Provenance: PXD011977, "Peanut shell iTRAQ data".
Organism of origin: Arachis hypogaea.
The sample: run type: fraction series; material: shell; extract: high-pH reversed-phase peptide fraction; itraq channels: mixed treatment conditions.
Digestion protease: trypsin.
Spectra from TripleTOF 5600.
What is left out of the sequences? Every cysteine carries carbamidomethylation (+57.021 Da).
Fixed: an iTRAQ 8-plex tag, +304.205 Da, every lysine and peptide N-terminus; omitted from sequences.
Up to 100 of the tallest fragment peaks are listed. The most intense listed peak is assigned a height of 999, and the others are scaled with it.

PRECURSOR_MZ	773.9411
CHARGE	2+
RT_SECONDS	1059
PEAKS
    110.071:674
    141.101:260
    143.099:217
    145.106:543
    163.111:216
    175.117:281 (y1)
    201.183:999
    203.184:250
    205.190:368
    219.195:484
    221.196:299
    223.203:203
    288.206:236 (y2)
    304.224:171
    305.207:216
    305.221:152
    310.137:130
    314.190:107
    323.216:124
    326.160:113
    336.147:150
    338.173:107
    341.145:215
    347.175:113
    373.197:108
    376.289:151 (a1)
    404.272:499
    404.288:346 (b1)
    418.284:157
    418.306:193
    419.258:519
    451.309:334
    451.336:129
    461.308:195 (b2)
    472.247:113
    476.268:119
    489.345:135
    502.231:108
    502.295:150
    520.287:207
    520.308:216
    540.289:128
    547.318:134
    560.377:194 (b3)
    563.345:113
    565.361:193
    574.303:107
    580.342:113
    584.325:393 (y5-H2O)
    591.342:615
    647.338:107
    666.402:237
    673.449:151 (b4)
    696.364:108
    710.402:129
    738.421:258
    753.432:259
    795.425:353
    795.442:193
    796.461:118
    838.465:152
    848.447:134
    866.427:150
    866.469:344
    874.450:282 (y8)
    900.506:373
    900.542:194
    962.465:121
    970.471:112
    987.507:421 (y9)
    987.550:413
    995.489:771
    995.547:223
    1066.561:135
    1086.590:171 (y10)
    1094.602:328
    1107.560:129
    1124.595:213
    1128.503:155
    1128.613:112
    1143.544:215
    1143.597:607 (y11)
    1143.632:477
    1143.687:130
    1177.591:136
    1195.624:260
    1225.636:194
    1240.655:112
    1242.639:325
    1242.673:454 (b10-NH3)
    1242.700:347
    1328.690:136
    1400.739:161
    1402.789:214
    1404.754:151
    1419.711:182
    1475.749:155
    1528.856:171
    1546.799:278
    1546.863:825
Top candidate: VGVLTGNQGEIR, probability 98%
Elemental formula: C59[13C]7H115N20[15N]O21
Theoretical neutral mass: 1545.8782 Da
Intensity explained: 16%
Bond coverage: 6 of 11
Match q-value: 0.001
Precursor neutral mass: 1545.868 Da
Residues whose order the peaks leave open: T5-E10